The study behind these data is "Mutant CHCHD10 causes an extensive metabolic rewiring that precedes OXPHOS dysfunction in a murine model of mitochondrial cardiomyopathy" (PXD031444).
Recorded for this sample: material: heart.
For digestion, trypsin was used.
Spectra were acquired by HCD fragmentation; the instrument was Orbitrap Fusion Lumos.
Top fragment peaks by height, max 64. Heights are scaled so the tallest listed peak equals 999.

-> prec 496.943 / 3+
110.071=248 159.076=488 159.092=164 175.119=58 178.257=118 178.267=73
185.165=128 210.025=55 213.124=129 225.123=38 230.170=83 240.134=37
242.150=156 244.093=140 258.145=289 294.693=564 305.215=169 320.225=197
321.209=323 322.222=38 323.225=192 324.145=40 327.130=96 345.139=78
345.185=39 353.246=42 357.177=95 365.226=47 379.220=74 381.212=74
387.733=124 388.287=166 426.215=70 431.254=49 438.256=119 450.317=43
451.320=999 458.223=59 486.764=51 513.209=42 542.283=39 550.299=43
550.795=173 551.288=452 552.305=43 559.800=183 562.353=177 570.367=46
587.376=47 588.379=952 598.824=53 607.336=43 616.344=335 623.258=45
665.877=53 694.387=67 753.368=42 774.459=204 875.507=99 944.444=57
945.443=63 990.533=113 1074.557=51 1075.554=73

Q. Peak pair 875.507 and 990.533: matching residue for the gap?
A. Difference 115.026, in line with aspartate (D) (residue mass 115.027).

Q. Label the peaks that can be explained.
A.
imm H	110.071
b2	159.076
imm W	159.092
b3-H2O	240.134
int. IQ	242.150
int. QD	244.093
b3	258.145
y2 2+	294.693
tag ion	305.215
int. WH	324.145
int. QDT-H2O	327.130
int. QDT	345.139
int. IQD	357.177
y3-NH3 2+	379.220
y3 2+	387.733
y4 2+	438.256
y1	451.320
int. IQDT	458.223
y5-H2O 2+	486.764
y6-H2O 2+	550.795
y6-NH3 2+	551.288
y6 2+	559.800
y2-H2O	570.367
y2	588.379
y7-H2O 2+	607.336
y7 2+	616.344
y8 2+	665.877
y9 2+	694.387
y3	774.459
y4	875.507
y5	990.533

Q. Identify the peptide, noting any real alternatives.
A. TGVIQDTWHK(+304.21) (prob. 99%)

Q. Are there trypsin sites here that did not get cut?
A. No, none.

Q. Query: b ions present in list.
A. b2 and b3.